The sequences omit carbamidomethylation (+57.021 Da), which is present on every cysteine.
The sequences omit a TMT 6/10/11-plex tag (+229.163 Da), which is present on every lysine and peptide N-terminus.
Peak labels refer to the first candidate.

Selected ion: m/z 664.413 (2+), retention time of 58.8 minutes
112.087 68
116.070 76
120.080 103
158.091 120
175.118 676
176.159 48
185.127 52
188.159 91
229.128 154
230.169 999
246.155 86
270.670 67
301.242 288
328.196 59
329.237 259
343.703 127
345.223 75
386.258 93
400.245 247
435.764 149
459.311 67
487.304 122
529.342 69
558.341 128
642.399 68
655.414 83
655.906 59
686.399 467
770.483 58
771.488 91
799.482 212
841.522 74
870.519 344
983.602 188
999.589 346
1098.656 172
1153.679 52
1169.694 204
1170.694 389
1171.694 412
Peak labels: 175.118 y1 +R; 246.155 y2 +A; 345.223 y3 +V; 529.342 y5 +AL; 770.483 y7 +QL; 841.522 y8 +A; 999.589 y10 +GT; 329.237 b1 +V; 386.258 b2 +G; 487.304 b3 +T; 558.341 b4 +A; 686.399 b5 +Q; 799.482 b6 +L; 870.519 b7 +A; 983.602 b8 +L; 158.091 y1-NH3; 229.128 y2-NH3; 328.196 y3-NH3; 301.242 a1; 459.311 a3; 771.488 a6; 655.414 precursor-H2O++; 655.906 precursor-NH3++; 185.127 int. LA; 112.087 Imm-R-NH3; 230.169 tag ion
First choice: VGTAQLALVAR
Est. probability: 99%
Alternatives: none found
Chemical formula: C56[13C]4H107N16[15N]O16
Calculated mass: 1326.8186 Da
Intensity explained: 70%
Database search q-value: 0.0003
Organism: Mus musculus
Order not shown by the fragments: none

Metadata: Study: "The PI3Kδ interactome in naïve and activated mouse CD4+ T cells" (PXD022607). Biological source: Mus musculus. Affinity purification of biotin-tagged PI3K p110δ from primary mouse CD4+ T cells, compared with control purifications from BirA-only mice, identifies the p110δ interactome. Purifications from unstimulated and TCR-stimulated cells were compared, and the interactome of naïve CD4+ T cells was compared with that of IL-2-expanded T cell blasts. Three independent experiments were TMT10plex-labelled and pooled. Protease for the digest: trypsin. Measured on Q Exactive Plus (HCD).